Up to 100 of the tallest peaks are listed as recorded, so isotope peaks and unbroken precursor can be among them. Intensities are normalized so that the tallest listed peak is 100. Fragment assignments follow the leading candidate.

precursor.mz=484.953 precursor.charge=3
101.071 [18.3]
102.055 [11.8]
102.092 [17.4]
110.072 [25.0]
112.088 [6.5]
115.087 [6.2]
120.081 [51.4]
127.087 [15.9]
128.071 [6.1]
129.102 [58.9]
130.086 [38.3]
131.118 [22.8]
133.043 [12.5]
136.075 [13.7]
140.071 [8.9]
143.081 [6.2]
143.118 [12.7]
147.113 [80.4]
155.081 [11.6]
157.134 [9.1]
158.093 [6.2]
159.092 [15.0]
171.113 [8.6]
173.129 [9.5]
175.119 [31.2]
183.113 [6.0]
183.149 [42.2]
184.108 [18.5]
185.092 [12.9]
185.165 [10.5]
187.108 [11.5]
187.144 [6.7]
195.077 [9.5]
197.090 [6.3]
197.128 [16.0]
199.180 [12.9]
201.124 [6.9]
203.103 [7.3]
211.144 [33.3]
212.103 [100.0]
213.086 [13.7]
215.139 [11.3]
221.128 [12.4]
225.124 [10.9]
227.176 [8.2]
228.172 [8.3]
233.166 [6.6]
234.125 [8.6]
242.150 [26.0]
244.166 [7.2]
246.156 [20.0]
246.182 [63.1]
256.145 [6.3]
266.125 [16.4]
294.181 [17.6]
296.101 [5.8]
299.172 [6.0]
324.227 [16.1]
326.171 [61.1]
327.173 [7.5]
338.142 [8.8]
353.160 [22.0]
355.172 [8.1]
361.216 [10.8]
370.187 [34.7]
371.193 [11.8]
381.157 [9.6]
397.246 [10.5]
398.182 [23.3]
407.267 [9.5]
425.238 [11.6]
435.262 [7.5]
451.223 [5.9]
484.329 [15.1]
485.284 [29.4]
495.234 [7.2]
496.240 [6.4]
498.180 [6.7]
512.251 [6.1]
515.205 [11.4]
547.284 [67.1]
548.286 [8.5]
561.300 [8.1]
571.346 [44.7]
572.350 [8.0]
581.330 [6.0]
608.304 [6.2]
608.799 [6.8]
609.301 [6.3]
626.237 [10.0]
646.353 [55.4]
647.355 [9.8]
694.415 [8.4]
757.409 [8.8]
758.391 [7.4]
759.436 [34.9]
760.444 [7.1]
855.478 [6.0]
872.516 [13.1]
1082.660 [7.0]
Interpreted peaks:
101.071	imm Q
102.055	imm E
112.088	imm R-NH3
158.093	y_1-NH3+
175.119	y_1+
225.124	b_2-NH3+
242.150	b_2+
451.223	b_4-NH3+
547.284	y_4+
548.286	y_4+ iso1
581.330	b_5+
646.353	y_5+
647.355	y_5+ iso1
694.415	b_6+
759.436	y_6+
760.444	y_6+ iso1
872.516	y_7+
1082.660	y_9+
Candidate sequences: {"LQEPLLLVGK(+58.01)ER": 0.70}
Measured neutral mass: 1451.837 Da

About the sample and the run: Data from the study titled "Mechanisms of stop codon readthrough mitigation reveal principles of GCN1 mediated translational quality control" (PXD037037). Species listed for the study: Caenorhabditis elegans and Homo sapiens. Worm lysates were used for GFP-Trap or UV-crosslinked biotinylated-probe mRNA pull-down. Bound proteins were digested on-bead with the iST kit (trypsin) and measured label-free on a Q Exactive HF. Peptides were generated by digestion with trypsin. Instrument = Q Exactive HF; fragmentation = HCD.